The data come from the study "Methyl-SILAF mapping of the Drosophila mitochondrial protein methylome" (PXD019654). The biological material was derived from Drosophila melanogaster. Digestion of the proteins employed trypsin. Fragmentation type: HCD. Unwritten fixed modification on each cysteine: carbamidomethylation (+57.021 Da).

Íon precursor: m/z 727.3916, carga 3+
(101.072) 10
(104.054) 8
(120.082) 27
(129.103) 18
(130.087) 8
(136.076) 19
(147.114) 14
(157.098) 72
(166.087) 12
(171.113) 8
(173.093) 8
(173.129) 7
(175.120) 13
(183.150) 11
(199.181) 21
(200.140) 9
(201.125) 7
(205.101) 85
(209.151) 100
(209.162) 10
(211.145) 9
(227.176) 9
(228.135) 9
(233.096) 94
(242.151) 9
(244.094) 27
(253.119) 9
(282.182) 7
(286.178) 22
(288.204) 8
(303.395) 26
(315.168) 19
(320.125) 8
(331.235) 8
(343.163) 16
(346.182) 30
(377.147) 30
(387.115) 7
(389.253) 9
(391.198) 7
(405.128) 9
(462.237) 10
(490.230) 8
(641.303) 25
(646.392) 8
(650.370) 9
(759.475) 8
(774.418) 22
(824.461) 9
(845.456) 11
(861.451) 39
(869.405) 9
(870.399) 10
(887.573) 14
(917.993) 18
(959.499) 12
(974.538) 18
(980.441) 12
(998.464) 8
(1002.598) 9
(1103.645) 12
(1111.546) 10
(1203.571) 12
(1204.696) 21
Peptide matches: {"TMLISDDSITTDKLKETIR": 0.99}
Mods: none
Elemental formula: C92H162N24O34S
Theoretical neutral mass: 2179.1406 Da
Bonds covered: 12 of 18
Taxon: Drosophila melanogaster
Observed mass: 2179.153 Da
Order not fixed by the main ion series: T1-M2, S5-I9, K15-E16
Peak assignments:
| m/z | ion |
|---|---|
| 175.120 | y1 +R |
| 288.204 | y2 +I |
| 389.253 | y3 +T |
| 646.392 | y5 +KE |
| 759.475 | y6 +L |
| 887.573 | y7 +K |
| 1002.598 | y8 +D |
| 1103.645 | y9 +T |
| 1204.696 | y10 +T |
| 861.451 | y15++ |
| 917.993 | y16++ +I |
| 974.538 | y17++ +L |
| 233.096 | b2 +TM |
| 346.182 | b3 +L |
| 205.101 | a2 |
| 405.128 | int(SDDS) |
| 104.054 | imm. M |